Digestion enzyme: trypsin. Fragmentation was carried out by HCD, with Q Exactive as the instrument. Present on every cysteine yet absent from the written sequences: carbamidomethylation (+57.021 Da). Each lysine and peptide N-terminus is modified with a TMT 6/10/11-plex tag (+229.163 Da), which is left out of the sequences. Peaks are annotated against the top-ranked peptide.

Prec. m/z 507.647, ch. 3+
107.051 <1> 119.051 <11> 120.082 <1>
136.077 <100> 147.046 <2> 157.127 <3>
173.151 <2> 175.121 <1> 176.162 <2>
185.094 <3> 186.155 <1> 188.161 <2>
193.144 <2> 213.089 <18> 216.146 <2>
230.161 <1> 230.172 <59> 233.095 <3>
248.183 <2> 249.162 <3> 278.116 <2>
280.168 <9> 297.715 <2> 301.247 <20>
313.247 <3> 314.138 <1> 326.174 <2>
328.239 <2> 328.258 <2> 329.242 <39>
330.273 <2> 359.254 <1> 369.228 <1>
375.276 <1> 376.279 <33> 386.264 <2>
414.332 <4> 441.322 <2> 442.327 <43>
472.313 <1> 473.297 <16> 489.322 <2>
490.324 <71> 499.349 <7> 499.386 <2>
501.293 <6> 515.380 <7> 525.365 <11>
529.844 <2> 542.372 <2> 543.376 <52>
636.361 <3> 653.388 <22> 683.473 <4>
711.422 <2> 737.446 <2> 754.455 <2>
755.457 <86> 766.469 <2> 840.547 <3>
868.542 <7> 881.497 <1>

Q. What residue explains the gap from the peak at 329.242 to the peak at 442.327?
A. For a gap of 113.085, the match is leucine or isoleucine (L/I), with residue mass 113.084.

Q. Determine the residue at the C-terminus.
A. That is lysine (K).

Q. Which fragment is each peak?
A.
- 376.279: y1+
- 490.324: y2+
- 653.388: y3+
- 766.469: y4+
- 881.497: y5+
- 329.242: b1+
- 442.327: b2+
- 543.376: b3+
- 755.457: b5+
- 868.542: b6+
- 359.254: y1-NH3+
- 472.313: y2-H2O+
- 473.297: y2-NH3+
- 636.361: y3-NH3+
- 525.365: b3-H2O+
- 737.446: b5-H2O+
- 301.247: a1+
- 414.332: a2+
- 515.380: a3+
- 840.547: a6+
- 185.094: int. PD-CO
- 213.089: int. PD
- 278.116: int. YN
- 314.138: int. TPD
- 326.174: int. PDL
- 136.077: immonium Y
- 230.172: intact tag

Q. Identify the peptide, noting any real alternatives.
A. VLTPDLYNK, 0.99

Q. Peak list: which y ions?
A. y1, y2, y3, y4 and y5.

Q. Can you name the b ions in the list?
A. b1, b2, b3, b5 and b6.

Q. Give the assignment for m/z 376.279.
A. m/z 376.279 is assigned as y1+, that is, the last residue (K), charge 1+.

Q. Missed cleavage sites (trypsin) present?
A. No.